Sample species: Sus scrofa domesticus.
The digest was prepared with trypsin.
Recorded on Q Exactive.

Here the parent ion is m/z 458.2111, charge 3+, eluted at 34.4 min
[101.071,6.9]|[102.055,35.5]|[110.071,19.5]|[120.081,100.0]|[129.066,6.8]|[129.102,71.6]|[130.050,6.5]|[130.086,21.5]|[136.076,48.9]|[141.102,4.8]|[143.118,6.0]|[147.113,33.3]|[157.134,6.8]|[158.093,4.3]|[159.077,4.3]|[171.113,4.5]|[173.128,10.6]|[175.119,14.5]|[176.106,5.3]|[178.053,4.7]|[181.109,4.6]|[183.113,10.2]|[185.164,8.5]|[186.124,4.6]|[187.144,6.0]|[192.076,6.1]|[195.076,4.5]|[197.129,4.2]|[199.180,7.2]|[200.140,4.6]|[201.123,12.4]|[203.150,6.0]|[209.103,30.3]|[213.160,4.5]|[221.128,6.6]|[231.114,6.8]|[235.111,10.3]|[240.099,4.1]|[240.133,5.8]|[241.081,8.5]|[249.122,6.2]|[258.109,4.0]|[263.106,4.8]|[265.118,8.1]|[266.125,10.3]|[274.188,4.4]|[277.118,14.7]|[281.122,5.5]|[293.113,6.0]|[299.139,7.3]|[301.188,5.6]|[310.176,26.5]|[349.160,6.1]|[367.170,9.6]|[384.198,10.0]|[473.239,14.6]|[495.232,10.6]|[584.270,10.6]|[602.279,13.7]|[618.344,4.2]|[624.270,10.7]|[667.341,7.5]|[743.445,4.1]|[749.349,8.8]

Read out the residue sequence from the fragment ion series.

Precursor neutral mass is 1371.611 Da (m/z 458.2111, charge state 3+).

From a start of water plus a proton (19.018), the y ions read from the C-terminal end:
y1 147.113: +128.095 = K
y2 310.176: +163.063 = Y
y3 473.239: +163.063 = Y
y4 602.279: +129.040 = E
y5 749.349: +147.070 = F
Step from the last y ion to MH+: 623.27 = a gap of unknown composition

b series from the N-terminal end, starting value H+ (1.007):
b2 209.103: +208.096 = possibly A + H (order not shown)
b3 266.125: +57.022 = G
b4 367.170: +101.045 = T
b5 495.232: +128.062 = Q
b6 624.270: +129.038 = E

Combined: {208.096}GTQEFEYYK. These steps give only the mass of each gap.

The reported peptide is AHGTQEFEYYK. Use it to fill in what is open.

208.096 Da is AH, whose residues add up to 208.096.
Peptide mass: 1371.610 Da (calculated).

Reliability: almost certain
Fragment ions:
147.113: y(1)
310.176: y(2)
473.239: y(3)
602.279: y(4)
749.349: y(5)
209.103: b(2)
266.125: b(3)
367.170: b(4)
495.232: b(5)
624.270: b(6)
129.102: y(1)-H2O
130.086: y(1)-NH3
584.270: y(4)-H2O
349.160: b(4)-H2O
181.109: a(2)
159.077: int GT
240.099: int QE-H2O
249.122: int EF-CO
258.109: int QE
265.118: int EY-CO
277.118: int EF
293.113: int EY
101.071: imm(Q)
102.055: imm(E)
110.071: imm(H)
120.081: imm(F)
136.076: imm(Y)